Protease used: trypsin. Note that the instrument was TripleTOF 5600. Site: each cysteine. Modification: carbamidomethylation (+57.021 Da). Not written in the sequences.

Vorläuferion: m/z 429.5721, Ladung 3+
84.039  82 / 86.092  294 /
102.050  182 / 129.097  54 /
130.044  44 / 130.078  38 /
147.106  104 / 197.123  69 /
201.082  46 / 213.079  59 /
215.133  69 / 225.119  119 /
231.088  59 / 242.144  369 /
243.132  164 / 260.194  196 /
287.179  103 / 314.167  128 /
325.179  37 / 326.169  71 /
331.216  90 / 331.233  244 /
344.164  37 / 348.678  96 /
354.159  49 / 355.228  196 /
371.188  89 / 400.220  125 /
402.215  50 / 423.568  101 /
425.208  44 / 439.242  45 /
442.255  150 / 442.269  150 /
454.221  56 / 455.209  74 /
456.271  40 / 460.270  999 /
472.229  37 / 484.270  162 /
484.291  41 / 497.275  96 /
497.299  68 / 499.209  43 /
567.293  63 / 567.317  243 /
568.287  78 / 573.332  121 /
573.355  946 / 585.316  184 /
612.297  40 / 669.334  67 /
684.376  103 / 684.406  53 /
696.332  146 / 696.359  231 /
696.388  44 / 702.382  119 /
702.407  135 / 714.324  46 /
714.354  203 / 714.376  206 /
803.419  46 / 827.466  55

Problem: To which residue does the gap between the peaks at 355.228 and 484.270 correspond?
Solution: gap=129.042; residue=glutamate (E); residue mass=129.043

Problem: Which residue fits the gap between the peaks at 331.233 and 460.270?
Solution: They sit 129.037 apart, and that matches glutamate (E) (residue mass 129.043).

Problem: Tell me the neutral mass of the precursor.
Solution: The expression (m/z − 1.00728) × 3 evaluates to 1285.694 Da.

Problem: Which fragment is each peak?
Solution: 260.194 y2; 331.233 y3; 460.270 y4; 573.355 y5; 287.179 y5^2; 702.407 y6; 242.144 b2; 355.228 b3; 484.270 b4; 585.316 b5; 714.376 b6; 827.466 b7; 442.269 y4-18; 684.406 y6-18; 225.119 b2-17; 567.317 b5-18; 568.287 b5-17; 696.359 b6-18; 423.568 precursor-18^3; 243.132 int LE; 314.167 int IEA; 371.188 int QLE

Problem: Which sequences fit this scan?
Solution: LQLETEIEALK, 0.99

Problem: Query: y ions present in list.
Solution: y2, y3, y4, y5 and y6.